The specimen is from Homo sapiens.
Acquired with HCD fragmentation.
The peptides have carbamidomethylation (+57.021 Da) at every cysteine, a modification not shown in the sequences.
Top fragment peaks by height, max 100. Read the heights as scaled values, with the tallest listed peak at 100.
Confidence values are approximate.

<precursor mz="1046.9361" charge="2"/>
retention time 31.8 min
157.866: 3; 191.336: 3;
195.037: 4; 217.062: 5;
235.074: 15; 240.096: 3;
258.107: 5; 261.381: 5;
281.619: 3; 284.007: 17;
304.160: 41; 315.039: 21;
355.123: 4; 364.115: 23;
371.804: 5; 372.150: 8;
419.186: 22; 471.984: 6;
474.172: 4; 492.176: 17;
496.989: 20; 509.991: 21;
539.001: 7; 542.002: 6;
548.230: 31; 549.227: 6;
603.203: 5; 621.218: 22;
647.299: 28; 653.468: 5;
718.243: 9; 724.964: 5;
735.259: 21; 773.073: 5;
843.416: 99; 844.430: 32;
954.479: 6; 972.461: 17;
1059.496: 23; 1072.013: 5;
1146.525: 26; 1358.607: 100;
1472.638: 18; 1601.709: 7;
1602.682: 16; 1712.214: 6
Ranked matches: {"M[Oxidation]SEQENPDSSEPVVEDER": "99%"}
Chemical formula: C82H129N23O39S
Bond coverage: 13 of 17
Source protein: Aspartyl/asparaginyl beta-hydroxylase (ASPH, Q12797)
Location: 230-247
Organism: Homo sapiens
Order not fixed by the main ion series: M1-S2, P7-D8, P12-V13, E17-R18
Annotated peaks:
1358.61: y12
843.42: y7
304.16: y2
548.23: y4
647.30: y5
1146.53: y10
1059.50: y9
364.12: b3
419.19: y3
621.22: b5
735.26: b6
1472.64: y13
492.18: b4
972.46: y8
235.07: b2
372.15: int(QEN)
603.20: b5-H2O
258.11: int(EQ)
217.06: b2-H2O
240.10: int(EQ-H2O)